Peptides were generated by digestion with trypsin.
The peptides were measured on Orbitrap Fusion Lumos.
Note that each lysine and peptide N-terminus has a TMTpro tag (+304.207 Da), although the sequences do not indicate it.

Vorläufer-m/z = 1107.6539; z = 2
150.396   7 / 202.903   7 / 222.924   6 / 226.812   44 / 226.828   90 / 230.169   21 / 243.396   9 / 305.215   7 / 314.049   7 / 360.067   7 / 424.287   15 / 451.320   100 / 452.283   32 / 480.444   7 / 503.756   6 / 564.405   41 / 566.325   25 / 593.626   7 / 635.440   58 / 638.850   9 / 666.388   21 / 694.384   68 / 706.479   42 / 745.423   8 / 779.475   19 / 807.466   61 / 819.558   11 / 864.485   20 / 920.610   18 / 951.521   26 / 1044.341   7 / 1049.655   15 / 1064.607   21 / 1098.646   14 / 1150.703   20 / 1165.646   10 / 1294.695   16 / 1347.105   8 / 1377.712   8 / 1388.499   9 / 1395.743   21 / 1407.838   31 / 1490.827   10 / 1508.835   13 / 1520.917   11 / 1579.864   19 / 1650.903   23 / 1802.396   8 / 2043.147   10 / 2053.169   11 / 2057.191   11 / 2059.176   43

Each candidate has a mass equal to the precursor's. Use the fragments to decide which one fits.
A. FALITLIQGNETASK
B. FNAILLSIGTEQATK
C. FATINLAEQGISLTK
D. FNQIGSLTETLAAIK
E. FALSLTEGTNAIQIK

D, i.e. FNQIGSLTETLAAIK. A count of matched b and y ions gives 2 for A, 3 for B, 2 for C, 23 for D and 4 for E.

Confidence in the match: very high
Fragment annotation:
305.215 cleaved tag
424.287 a_1
451.320 y_1
452.283 b_1
564.405 y_2
566.325 b_2
635.440 y_3
666.388 a_3
694.384 b_3
706.479 y_4
779.475 a_4
807.466 b_4
819.558 y_5
864.485 b_5
920.610 y_6
951.521 b_6
1049.655 y_7
1064.607 b_7
1098.646 parent-H2O^2+
1150.703 y_8
1165.646 b_8
1294.695 b_9
1395.743 b_10
1407.838 y_11
1490.827 b_11-H2O
1508.835 b_11
1520.917 y_12
1579.864 b_12
1650.903 b_13